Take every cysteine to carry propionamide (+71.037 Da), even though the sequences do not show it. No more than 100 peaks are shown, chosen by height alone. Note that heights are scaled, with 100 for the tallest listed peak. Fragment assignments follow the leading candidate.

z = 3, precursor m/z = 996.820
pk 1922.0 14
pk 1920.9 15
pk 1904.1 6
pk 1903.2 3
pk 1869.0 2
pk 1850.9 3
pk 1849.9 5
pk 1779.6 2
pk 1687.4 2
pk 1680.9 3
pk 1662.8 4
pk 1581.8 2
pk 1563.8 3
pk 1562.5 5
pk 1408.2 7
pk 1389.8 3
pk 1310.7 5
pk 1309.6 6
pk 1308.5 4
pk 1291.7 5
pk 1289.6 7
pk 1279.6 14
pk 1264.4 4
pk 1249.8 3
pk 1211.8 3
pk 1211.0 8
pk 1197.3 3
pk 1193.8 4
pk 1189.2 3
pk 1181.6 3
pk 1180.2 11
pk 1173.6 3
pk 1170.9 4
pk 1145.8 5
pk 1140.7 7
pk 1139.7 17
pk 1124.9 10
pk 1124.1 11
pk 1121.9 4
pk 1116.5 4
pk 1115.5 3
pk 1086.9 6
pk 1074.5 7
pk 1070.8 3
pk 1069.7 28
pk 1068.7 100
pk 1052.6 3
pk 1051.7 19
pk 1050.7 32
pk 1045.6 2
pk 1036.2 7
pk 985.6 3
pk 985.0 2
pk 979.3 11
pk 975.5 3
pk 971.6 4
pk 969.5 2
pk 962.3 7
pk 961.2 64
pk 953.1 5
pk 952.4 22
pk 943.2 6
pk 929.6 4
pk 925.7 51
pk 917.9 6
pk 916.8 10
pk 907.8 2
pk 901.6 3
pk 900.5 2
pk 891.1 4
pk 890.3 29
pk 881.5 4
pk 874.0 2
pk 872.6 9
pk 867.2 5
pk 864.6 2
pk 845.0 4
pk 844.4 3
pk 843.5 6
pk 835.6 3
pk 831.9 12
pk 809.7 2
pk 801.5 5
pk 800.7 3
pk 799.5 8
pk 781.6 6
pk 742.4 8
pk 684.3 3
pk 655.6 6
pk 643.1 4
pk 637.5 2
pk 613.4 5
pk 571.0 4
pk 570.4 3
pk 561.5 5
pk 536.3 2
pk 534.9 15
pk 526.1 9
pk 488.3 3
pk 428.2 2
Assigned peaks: 742.4 = y7 | 843.5 = y8 +T | 971.6 = y9 +Q | 1068.7 = y10 +P | 534.9 = y10(2+) | 1139.7 = y11 +A | 570.4 = y11(2+) | 613.4 = b6 | 799.5 = b7 +W | 900.5 = b8 +T | 1115.5 = b11 +GGT | 890.3 = b17(2+) | 1849.9 = b18 +A | 925.7 = b18(2+) | 1920.9 = b19 +A | 961.2 = b19(2+) | 1124.1 = b22(2+) +PQT | 1279.6 = b25(2+) +PNV | 1050.7 = y10-18 | 1291.7 = y13-18 | 979.3 = y19-18(2+) | 1662.8 = b16-17 | 916.8 = b18-18(2+) | 831.9 = b16-18(2+) or b16-17(2+) | 952.4 = b19-18(2+) or b19-17(2+) | 844.4 = y8 isotope | 1051.7 = y10-18 isotope | 1069.7 = y10 isotope | 1140.7 = y11 isotope | 1850.9 = b18 isotope | 1922.0 = b19 isotope
Peptide: SGYSFAWTGGTNTYSVVAAPQTPNVTGVR (confidence 90%)
Chemical formula: C133H198N36O43
Theoretical neutral mass: 2987.4413 Da
Matched intensity: 64%
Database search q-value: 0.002
Precursor neutral mass: 2987.438 Da
Order not fixed by the main ion series: S1-A6, G9-T11, N12-V17, P23-V25, T26-R29

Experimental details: Conditions of this sample: run type: fraction series; organism: Methanosaeta and Candidatus Velamenicoccus archaeovorus (enrichment culture); material: cells; medium: methanogenic medium with limonene as carbon source; extract: 10 000 S pellet (10kS cells); fraction: gel slice 10. Proteolysis: trypsin. Run on LTQ Orbitrap Velos, fragmented with CID. The fragment scans are low resolution (about ±0.5 m/z).